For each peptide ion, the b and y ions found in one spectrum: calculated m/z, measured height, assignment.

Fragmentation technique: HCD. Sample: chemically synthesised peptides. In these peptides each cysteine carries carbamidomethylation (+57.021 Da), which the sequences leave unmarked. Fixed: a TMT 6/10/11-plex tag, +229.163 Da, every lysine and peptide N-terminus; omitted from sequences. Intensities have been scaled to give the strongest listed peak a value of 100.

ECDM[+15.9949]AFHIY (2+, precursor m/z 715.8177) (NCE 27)
295.165 | 3 y2
359.213 | 2 b1
432.224 | 11 y3
568.739 | 100 b7^2
579.293 | 5 y4
625.281 | 33 b8^2
634.270 | 14 b3
781.306 | 5 b4
797.365 | 3 y6
852.343 | 20 b5
999.411 | 50 b6
1136.470 | 5 b7

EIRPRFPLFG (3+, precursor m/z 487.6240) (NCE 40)
223.108 | 80 y2
314.703 | 41 b3^2
359.213 | 100 b1
363.229 | 5 b4^2
441.280 | 27 b5^2
472.297 | 20 b2
514.814 | 7 b6^2
551.830 | 64 y9^2
563.340 | 23 b7^2
619.882 | 23 b8^2
628.398 | 5 b3
725.451 | 5 b4
833.467 | 43 y7

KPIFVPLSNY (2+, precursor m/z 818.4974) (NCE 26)
296.124 | 4 y2
383.156 | 6 y3
522.354 | 58 b5^2
570.881 | 6 b6^2
587.428 | 23 b1
593.293 | 70 y5
627.423 | 43 b7^2
670.939 | 37 b8^2
692.361 | 6 y6
727.960 | 37 b9^2
797.565 | 7 b3
839.430 | 1 y7
944.633 | 19 b4
1043.702 | 100 b5
1049.567 | 7 y9
1253.839 | 11 b7
1340.871 | 7 b8

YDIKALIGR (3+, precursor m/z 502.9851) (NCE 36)
175.119 | 42 y1
489.805 | 33 b4^2
500.347 | 100 y7^2
508.260 | 58 b2
525.323 | 67 b5^2
529.346 | 8 y5
557.861 | 25 y8^2
581.865 | 75 b6^2
638.407 | 25 b7^2
666.918 | 42 b8^2

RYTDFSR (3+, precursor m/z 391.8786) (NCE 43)
175.119 | 100 y1
193.639 | 26 b1^2
262.151 | 35 y2
325.695 | 3 b3^2
383.208 | 41 b4^2
386.271 | 7 b1
409.219 | 59 y3
524.246 | 21 y4
625.294 | 9 y5
788.357 | 8 y6

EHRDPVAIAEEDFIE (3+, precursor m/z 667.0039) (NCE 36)
148.060 | 12 y1
261.145 | 8 y2
359.213 | 3 b1
384.204 | 3 b4^2
482.264 | 4 b6^2
517.783 | 12 b7^2
574.325 | 18 b8^2
609.843 | 14 b9^2
674.365 | 16 b10^2
738.886 | 8 b11^2
767.400 | 6 b4
796.399 | 100 b12^2
869.934 | 9 b13^2
1034.558 | 1 b7